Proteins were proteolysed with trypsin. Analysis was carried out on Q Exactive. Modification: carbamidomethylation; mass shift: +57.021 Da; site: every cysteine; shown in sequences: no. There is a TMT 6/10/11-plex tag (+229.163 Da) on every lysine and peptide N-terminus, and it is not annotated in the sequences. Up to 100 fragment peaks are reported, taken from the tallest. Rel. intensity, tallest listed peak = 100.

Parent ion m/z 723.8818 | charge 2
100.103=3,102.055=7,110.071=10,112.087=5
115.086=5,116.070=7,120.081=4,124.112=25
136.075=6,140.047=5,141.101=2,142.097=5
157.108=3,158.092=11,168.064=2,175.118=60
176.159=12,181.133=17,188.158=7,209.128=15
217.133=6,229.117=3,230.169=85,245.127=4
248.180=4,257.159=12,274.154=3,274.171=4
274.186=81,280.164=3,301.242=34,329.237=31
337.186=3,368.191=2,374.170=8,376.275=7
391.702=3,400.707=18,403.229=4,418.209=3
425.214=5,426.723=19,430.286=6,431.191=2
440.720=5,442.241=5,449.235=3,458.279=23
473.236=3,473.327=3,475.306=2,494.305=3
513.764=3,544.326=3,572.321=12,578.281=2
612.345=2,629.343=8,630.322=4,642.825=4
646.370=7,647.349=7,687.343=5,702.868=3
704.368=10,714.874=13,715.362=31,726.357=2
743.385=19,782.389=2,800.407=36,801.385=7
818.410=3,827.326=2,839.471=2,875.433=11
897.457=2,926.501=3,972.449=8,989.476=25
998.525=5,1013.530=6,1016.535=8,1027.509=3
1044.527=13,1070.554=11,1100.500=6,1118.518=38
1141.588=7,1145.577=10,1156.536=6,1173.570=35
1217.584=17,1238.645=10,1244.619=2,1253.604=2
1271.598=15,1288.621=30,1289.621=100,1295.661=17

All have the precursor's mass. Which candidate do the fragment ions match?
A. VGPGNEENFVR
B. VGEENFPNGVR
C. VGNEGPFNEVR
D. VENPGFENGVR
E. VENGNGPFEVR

The peptide is VENGNGPFEVR (E). The b and y ion matches total 5 for A, 5 for B, 9 for C, 9 for D and 18 for E.

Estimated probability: 99%
Fragment annotation:
* 102.055 = imm E
* 112.087 = imm R-NH3
* 120.081 = imm F
* 157.108 = y1-H2O
* 158.092 = y1-NH3
* 175.118 = y1
* 217.133 = internal PF-CO
* 229.117 = internal EV
* 230.169 = tag ion
* 245.127 = internal PF
* 257.159 = y2-NH3
* 274.186 = y2
* 301.242 = a1
* 329.237 = b1
* 374.170 = internal PFE
* 400.707 = y7-H2O++
* 403.229 = y3
* 430.286 = a2
* 431.191 = internal GPFE
* 458.279 = b2
* 473.236 = internal PFEV
* 544.326 = a3
* 572.321 = b3
* 629.343 = b4
* 630.322 = y5-NH3
* 647.349 = y5
* 687.343 = y6-NH3
* 704.368 = y6
* 714.874 = p-H2O++
* 715.362 = p-NH3++
* 726.357 = b5-NH3
* 743.385 = b5
* 782.389 = b6-H2O
* 800.407 = b6
* 801.385 = y7-NH3
* 818.410 = y7
* 875.433 = y8
* 897.457 = b7
* 972.449 = y9-NH3
* 989.476 = y9
* 1016.535 = a8
* 1027.509 = b8-NH3
* 1044.527 = b8
* 1100.500 = y10-H2O
* 1118.518 = y10
* 1145.577 = a9
* 1156.536 = b9-NH3
* 1173.570 = b9